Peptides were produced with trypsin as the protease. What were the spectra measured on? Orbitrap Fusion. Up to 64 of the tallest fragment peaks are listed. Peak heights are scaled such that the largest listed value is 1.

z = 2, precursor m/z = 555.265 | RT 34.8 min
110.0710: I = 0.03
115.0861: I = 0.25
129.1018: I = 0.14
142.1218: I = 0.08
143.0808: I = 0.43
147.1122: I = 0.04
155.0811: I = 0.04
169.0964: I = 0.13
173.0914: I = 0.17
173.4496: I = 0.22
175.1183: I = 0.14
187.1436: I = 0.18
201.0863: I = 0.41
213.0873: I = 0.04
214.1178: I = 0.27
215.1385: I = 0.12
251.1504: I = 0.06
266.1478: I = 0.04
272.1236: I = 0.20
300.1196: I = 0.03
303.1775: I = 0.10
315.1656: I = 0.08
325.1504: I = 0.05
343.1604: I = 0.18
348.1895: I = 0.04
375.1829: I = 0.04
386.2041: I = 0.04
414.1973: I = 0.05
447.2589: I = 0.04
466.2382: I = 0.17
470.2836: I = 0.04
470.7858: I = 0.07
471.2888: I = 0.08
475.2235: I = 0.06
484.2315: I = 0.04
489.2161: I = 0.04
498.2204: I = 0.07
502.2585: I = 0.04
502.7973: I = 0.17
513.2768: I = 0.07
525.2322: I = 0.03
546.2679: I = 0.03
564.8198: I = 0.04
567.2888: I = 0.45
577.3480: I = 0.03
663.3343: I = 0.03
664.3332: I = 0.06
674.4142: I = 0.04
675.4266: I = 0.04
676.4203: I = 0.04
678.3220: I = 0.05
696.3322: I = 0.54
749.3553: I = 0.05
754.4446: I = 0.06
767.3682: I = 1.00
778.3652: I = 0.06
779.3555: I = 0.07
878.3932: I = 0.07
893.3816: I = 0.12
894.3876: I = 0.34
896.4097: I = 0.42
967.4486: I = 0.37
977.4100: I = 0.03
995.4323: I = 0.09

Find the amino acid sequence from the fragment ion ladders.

Taking the precursor at m/z 555.265 with its charge of 2+, we get a neutral mass of 1108.515 Da.

For the y series, read from the C-terminus and start from water plus a proton (19.018):
y1 175.1183: +156.1005 = R
y2 303.1775: +128.0592 = Q
y3 466.2382: +163.0607 = Y
y4 567.2888: +101.0506 = T
y5 696.3322: +129.0434 = E
y6 767.3682: +71.0360 = A
y7 896.4097: +129.0415 = E
y8 967.4486: +71.0389 = A
Going from the last y ion to the whole peptide (MH+): 142.07 = a gap consistent with A + A

b series read N-terminus first; origin at a proton (1.007):
b2 143.0808: +142.0735 = a gap consistent with A + A
b3 214.1178: +71.0370 = A
b4 343.1604: +129.0426 = E
b5 414.1973: +71.0369 = A

These singly charged ions give only part of the sequence: [142.0735 Da]AEAETYQR.

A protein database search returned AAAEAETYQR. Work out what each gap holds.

AA accounts for the 142.0735 gap (calc. 142.074).
The whole peptide comes to 1108.515 Da, against 1108.515 measured.

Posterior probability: 0.99
Peak assignments: 115.0861 [a2], 143.0808 [b2], 173.0914 [internal AE-28], 175.1183 [y1], 201.0863 [internal AE], 214.1178 [b3], 272.1236 [internal AAE], 303.1775 [y2], 315.1656 [a4], 325.1504 [b4-18], 343.1604 [b4], 375.1829 [y6-18^2+], 386.2041 [a5], 414.1973 [b5], 466.2382 [y3], 475.2235 [y8-18^2+], 484.2315 [y8^2+], 525.2322 [b6-18], 567.2888 [y4], 678.3220 [y5-18], 696.3322 [y5], 749.3553 [y6-18], 767.3682 [y6], 878.3932 [y7-18], 896.4097 [y7], 967.4486 [y8]